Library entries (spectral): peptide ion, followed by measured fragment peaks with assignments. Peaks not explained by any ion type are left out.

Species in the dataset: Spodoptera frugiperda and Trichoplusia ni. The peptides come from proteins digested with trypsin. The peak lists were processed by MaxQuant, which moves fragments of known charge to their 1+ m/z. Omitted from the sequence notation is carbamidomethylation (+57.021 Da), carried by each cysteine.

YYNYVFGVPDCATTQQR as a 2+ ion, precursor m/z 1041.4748
(120.081,4.3) = imm. F
(136.075,31.6) = imm. Y
(175.119,9.7) = y_1+
(230.113,4.3) = internal-TQ
(235.143,3.3) = internal-YV-CO
(250.118,13.1) = internal-YN-CO
(263.138,5.0) = internal-YV
(278.113,21.8) = internal-YN
(286.150,1.8) = y_2-NH3+
(299.138,19.9) = a_2+
(303.177,2.6) = y_2+
(304.164,4.0) = internal-VFG
(327.133,17.2) = b_2+
(358.168,2.1) = internal-TQQ
(377.181,13.4) = internal-NYV
(413.179,2.1) = a_3+
(431.233,2.7) = y_3+
(441.176,37.6) = b_3+
(444.152,1.7) = internal-PDCA
(467.229,1.8) = internal-YVFG
(532.283,3.4) = y_4+
(540.244,4.3) = internal-YNYV
(576.244,8.1) = a_4+
(604.236,6.7) = b_4+
(633.333,3.1) = y_5+
(864.396,35.7) = y_7+
(907.403,2.0) = b_7+
(979.427,2.2) = y_8+
(1032.466,3.3) = p-H2O++
(1059.455,8.1) = y_9-NH3+
(1076.476,100.0) = y_9+
(1175.550,8.0) = y_10+
(1232.566,35.0) = y_11+
(1361.617,3.1) = y_12-H2O+
(1379.634,46.3) = y_12+
(1478.703,12.7) = y_13+
(1641.775,2.6) = y_14+
Estimated probability: 0.99

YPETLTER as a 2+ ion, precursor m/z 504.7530
(112.087,4.0) = imm. R-NH3
(136.076,100.0) = imm. Y
(158.093,9.4) = y_1-NH3+
(175.119,57.4) = y_1+
(187.144,4.1) = internal-TL-CO
(197.129,6.2) = internal-TL-H2O
(199.108,32.5) = internal-PE-CO
(213.087,3.9) = internal-ET-H2O
(215.139,5.6) = internal-TL
(227.103,26.4) = internal-PE
(231.098,3.8) = internal-ET
(233.130,26.7) = a_2+
(261.125,10.4) = b_2+
(304.162,5.7) = y_2+
(310.141,3.5) = internal-PET-H2O
(328.150,8.3) = internal-PET
(388.182,4.7) = y_3-NH3+
(405.209,15.2) = y_3+
(518.293,17.0) = y_4+
(601.327,5.7) = y_5-H2O+
(619.341,67.8) = y_5+
(730.374,15.5) = y_6-H2O+
(748.383,68.1) = y_6+
(827.425,20.1) = y_7-H2O+
(845.437,67.1) = y_7+
Estimated probability: 0.99